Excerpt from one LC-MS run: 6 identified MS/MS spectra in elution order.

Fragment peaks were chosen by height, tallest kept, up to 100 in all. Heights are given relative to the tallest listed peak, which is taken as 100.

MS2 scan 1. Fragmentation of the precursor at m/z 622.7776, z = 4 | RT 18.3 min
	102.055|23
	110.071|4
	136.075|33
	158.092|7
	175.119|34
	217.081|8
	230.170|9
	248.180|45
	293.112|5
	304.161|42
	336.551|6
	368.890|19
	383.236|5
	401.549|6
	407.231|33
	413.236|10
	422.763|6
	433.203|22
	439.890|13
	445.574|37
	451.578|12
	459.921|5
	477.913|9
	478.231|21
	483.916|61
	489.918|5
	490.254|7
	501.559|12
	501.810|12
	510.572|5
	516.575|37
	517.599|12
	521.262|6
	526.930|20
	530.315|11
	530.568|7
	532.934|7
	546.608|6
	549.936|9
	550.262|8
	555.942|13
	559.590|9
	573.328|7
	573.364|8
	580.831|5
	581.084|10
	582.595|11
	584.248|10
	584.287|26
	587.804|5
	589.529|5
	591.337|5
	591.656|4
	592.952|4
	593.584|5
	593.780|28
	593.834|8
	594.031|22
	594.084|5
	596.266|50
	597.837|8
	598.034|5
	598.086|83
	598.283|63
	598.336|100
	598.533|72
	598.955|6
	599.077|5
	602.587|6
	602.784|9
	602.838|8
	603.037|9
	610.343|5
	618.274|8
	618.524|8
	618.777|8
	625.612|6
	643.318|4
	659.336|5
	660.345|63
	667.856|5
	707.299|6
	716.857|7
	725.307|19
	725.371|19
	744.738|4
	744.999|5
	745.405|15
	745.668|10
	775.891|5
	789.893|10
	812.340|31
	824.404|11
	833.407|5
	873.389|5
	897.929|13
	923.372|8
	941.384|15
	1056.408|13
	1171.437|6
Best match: [+229.1629]-K[+229.1629]YRES[+79.9663]DDDESEYEER - high, 99%
Modified residues: a TMT 6/10/11-plex tag on the N-terminus, a TMT 6/10/11-plex tag on K1 and phosphorylation on S5
Marked peaks: 175.119 is y1, 304.161 is y2, 433.203 is y3, 596.266 is y4, 725.307 is y5, 812.340 is y6, 941.384 is y7, 1056.408 is y8, 1171.437 is y9, 401.549 is b5^3, 659.336 is b6^2, 439.890 is b6^3, 478.231 is b7^3, 516.575 is b8^3, 559.590 is b9^3, 158.092 is y1-17, 707.299 is y5-18, 923.372 is y7-18, 610.343 is b6-98^2, 667.856 is b7-98^2, 725.371 is b8-98^2, 789.893 is b9-98^2, 833.407 is b10-98^2, 873.389 is b10-18^2, 897.929 is b11-98^2, 598.283 is parent-98^4, 618.274 is parent-18^4, 618.524 is parent-17^4, 102.055 is Imm-E, 136.075 is Imm-Y, 230.170 is tag ion, 598.533 is parent-98^4 13C, 618.777 is parent-17^4 13C

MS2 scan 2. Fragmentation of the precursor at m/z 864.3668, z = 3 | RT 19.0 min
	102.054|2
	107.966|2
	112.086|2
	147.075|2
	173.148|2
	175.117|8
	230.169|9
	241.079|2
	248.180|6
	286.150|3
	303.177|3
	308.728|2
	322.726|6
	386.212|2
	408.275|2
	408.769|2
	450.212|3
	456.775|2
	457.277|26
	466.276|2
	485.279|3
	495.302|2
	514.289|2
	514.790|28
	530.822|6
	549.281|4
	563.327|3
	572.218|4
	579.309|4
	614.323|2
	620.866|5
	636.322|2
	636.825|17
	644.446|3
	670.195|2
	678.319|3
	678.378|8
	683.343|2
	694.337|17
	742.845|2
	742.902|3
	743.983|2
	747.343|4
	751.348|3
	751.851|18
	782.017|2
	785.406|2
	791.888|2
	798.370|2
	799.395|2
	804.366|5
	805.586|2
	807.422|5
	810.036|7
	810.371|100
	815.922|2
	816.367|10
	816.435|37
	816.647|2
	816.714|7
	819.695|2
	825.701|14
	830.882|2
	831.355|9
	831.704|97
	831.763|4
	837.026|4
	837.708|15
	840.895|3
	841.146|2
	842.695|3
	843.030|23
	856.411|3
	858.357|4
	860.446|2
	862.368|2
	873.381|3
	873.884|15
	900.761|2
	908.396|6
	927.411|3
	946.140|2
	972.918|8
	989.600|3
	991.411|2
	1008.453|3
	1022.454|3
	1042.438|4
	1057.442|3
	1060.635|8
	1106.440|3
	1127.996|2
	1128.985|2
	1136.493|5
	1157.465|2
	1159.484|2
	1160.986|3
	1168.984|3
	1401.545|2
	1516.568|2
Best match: [+229.1629]-GK[+229.1629]PGDDEDDDEDS[+79.9663]EVM[+15.9949]QR - high, 99%
Modified residues: a TMT 6/10/11-plex tag on the N-terminus, a TMT 6/10/11-plex tag on K2, phosphorylation on S13 and oxidation on M16
Marked peaks: 175.117 is y1, 303.177 is y2, 450.212 is y3, 549.281 is y4, 678.319 is y5, 644.446 is b2, 322.726 is b2^2, 457.277 is b5^2, 514.790 is b6^2, 579.309 is b7^2, 636.825 is b8^2, 694.337 is b9^2, 751.851 is b10^2, 816.367 is b11^2, 873.884 is b12^2, 286.150 is y2-17, 386.212 is y3-64, 485.279 is y4-64, 614.323 is y5-64, 747.343 is y6-98, 862.368 is y7-98, 991.411 is y8-98, 1106.440 is y9-98, 742.845 is b10-18^2, 908.396 is b13-98^2, 972.918 is b14-98^2, 1022.454 is b15-98^2, 831.704 is parent-98^3, 843.030 is parent-64^3, 858.357 is parent-18^3, 102.054 is Imm-E, 112.086 is Imm-R-17, 230.169 is tag ion

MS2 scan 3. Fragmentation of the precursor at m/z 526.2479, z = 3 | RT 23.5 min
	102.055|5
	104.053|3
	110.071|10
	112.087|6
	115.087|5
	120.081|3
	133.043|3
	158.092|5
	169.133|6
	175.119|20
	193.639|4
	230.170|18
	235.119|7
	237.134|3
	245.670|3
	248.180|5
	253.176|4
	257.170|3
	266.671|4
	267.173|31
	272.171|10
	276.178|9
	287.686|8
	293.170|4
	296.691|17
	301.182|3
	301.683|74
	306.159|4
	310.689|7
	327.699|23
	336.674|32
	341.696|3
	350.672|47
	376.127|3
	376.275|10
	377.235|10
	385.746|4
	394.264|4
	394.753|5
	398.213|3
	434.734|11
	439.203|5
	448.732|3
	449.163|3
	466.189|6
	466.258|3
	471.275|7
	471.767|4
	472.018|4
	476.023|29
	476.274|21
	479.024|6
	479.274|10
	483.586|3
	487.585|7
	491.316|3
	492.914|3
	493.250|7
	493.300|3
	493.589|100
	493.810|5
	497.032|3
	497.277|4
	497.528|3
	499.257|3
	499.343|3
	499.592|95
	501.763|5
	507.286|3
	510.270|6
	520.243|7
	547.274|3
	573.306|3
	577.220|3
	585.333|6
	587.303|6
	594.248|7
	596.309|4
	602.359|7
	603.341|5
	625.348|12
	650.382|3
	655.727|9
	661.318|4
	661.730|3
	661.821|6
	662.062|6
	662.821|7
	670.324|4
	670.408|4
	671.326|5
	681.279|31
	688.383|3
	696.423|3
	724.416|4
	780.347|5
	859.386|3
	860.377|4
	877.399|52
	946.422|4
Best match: [+229.1629]-FRS[+79.9663]PVSQC[+57.0215]MR - high, 99%
Modified residues: a TMT 6/10/11-plex tag on the N-terminus, phosphorylation on S3 and carbamidomethylation on C8
Marked peaks: 175.119 is y1, 306.159 is y2, 466.189 is y3, 594.248 is y4, 681.279 is y5, 780.347 is y6, 877.399 is y7, 439.203 is y7^2, 377.235 is b1, 267.173 is b2^2, 350.672 is b3^2, 448.732 is b5^2, 158.092 is y1-17, 449.163 is y3-17, 577.220 is y4-17, 859.386 is y7-18, 860.377 is y7-17, 946.422 is y8-98, 602.359 is b3-98, 301.683 is b3-98^2, 507.286 is b7-98^2, 547.274 is b7-18^2, 587.303 is b8-98^2, 493.589 is parent-98^3, 520.243 is parent-18^3, 376.127 is internal SQC[+57.0215], 104.053 is Imm-M, 112.087 is Imm-R-17, 120.081 is Imm-F, 133.043 is Imm-C(cam), 230.170 is tag ion

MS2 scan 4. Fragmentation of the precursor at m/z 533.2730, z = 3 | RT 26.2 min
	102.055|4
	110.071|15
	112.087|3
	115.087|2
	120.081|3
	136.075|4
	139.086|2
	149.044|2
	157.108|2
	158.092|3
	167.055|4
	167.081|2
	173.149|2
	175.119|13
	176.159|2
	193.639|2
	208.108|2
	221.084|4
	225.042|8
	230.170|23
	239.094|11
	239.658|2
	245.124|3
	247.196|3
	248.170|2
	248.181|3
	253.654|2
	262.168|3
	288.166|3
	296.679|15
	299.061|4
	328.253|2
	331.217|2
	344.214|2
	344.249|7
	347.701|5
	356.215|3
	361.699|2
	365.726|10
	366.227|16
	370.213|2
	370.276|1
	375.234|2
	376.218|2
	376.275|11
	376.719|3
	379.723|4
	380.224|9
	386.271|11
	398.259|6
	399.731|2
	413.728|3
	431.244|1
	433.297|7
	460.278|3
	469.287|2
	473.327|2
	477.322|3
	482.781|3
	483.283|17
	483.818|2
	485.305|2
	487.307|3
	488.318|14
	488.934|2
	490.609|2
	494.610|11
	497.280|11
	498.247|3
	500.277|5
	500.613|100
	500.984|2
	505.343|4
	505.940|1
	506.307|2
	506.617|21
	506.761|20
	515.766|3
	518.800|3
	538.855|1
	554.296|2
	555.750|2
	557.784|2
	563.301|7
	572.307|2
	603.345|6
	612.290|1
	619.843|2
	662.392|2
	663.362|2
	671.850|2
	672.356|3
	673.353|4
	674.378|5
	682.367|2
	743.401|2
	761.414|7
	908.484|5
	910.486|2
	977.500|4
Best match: [+229.1629]-RHS[+79.9663]FSADLLSR - high, 99%
Modified residues: a TMT 6/10/11-plex tag on the N-terminus and phosphorylation on S3
Marked peaks: 175.119 is y1, 375.234 is y3, 488.318 is y4, 603.345 is y5, 674.378 is y6, 761.414 is y7, 908.484 is y8, 386.271 is b1, 193.639 is b1^2, 262.168 is b2^2, 555.750 is b7^2, 612.290 is b8^2, 157.108 is y1-18, 158.092 is y1-17, 245.124 is y2-17, 743.401 is y7-18, 977.500 is y9-98, 557.784 is y10-98^2, 506.307 is b2-17, 253.654 is b2-17^2, 296.679 is b3-98^2, 370.213 is b4-98^2, 413.728 is b5-98^2, 506.761 is b7-98^2, 563.301 is b8-98^2, 619.843 is b9-98^2, 663.362 is b10-98^2, 500.613 is parent-98^3, 110.071 is Imm-H, 112.087 is Imm-R-17, 120.081 is Imm-F, 230.170 is tag ion

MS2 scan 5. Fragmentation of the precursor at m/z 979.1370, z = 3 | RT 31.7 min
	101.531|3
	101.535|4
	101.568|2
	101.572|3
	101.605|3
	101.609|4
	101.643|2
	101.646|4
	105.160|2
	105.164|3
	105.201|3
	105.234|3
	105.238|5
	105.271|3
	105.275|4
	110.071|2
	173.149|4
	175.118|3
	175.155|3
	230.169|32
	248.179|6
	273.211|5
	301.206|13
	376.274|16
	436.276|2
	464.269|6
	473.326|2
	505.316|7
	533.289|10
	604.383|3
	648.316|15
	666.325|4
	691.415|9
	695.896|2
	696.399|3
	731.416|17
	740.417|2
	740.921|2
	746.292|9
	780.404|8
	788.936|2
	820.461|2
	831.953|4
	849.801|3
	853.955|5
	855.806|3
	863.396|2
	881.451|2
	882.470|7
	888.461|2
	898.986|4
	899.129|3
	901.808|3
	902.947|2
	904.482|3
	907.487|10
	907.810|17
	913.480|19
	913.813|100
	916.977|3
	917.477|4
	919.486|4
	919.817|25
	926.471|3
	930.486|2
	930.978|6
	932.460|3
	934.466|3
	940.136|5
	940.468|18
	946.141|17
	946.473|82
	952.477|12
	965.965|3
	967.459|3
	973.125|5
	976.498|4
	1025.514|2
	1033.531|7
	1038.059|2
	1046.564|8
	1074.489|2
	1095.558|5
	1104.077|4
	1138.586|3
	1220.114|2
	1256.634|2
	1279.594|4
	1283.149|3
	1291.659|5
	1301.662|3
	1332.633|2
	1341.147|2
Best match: [+229.1629]-AYS[+79.9663]DSQLTSNAK[+229.1629]GS[+79.9663]SESVEK[+229.1629] - high, 98%
Modified residues: a TMT 6/10/11-plex tag on the N-terminus, phosphorylation on S3, a TMT 6/10/11-plex tag on K12, phosphorylation on S14 and a TMT 6/10/11-plex tag on K20
Marked peaks: 376.274 is y1, 505.316 is y2, 604.383 is y3, 691.415 is y4, 820.461 is y5, 907.487 is y6, 780.404 is y10^2, 1095.558 is y16^2, 301.206 is b1, 464.269 is b2, 746.292 is b4, 902.947 is b12^2, 1033.531 is y8-98, 695.896 is y9-98^2, 731.416 is y10-98^2, 831.953 is y12-98^2, 1046.564 is y16-98^2, 1104.077 is y17-98^2, 533.289 is b3-98, 648.316 is b4-98, 976.498 is b7-98, 853.955 is b12-98^2, 882.470 is b13-98^2, 965.965 is b14-98^2, 273.211 is a1, 436.276 is a2, 946.473 is parent-98^3, 973.125 is parent-18^3, 230.169 is tag ion, 696.399 is y9-98^2 13C

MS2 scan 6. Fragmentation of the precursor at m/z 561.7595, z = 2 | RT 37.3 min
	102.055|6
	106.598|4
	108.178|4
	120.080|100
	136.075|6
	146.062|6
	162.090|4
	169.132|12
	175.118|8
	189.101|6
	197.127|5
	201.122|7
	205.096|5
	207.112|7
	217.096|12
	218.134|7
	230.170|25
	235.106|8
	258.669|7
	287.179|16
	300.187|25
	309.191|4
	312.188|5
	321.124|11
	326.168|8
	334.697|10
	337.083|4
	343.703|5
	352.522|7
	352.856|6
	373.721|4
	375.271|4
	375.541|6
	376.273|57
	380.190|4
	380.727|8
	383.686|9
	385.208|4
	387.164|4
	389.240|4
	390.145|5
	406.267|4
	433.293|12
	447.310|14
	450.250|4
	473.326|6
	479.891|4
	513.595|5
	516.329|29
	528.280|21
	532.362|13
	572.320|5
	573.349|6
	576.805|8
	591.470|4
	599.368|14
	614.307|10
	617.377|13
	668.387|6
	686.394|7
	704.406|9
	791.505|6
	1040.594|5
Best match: [+42.0106]-MFSTS[+79.9663]AK[+229.1629] - high, 98%
Modified residues: acetylation on the N-terminus, phosphorylation on S5 and a TMT 6/10/11-plex tag on K7
Marked peaks: 376.273 is y1, 447.310 is y2, 614.307 is y3, 321.124 is b2, 516.329 is y3-98, 617.377 is y4-98, 309.191 is y4-98^2, 704.406 is y5-98, 390.145 is b3-18, 146.062 is a1, 120.080 is Imm-F, 230.170 is tag ion

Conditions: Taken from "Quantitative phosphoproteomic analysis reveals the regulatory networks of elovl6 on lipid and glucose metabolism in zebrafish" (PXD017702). Derived from Danio rerio. Recorded for this sample: material: liver; extract: IMAC phosphopeptide enrichment; tmt mix: wild type and elovl6 knockout livers. Proteins were proteolysed with trypsin. The fragmentation method was HCD, and the measurements were made on Q Exactive Plus.